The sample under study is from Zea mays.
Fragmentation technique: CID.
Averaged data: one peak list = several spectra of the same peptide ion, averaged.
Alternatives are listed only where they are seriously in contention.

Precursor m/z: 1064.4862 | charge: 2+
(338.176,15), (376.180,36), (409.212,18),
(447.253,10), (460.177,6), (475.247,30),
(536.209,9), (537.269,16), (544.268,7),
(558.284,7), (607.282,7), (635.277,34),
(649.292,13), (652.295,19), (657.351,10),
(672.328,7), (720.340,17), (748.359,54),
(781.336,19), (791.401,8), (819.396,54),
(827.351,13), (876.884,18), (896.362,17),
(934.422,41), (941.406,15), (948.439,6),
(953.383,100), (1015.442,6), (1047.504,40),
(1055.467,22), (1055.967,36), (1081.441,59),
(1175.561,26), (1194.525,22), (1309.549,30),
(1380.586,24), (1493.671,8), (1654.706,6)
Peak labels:
  338.176 y2 +YR
  409.212 y3 +A
  537.269 y4 +Q
  652.295 y5 +D
  781.336 y6 +E
  896.362 y7 +D
  953.383 y8 +G
  1081.441 y9 +Q
  1194.525 y10 +L
  1309.549 y11 +D
  1380.586 y12 +A
  1493.671 y13 +L
  827.351 y14 2+ +C[Carbamidomethyl]
  876.884 y15 2+ +V
  941.406 y16 2+ +E
  376.180 b3 +VFE
  475.247 b4 +V
  635.277 b5 +C[Carbamidomethyl]
  748.359 b6 +L
  819.396 b7 +A
  934.422 b8 +D
  1047.504 b9 +L
  1175.561 b10 +Q
  447.253 a4
  607.282 a5
  791.401 a7
  1055.467 parent-H2O 2+
  1055.967 parent-NH3 2+
  460.177 int(C[Carbamidomethyl]LAD)
  536.209 int(FEVC[Carbamidomethyl])
Leading candidate: VFEVC[Carbamidomethyl]LADLQGDEDQAYR
Reliability: 0.99
Next best: none in contention
PTMs: carbamidomethylation on C5 | Theoretical neutral mass: 2126.9579 Da | Order not fixed by the main ion series: V1-F2, Y17-R18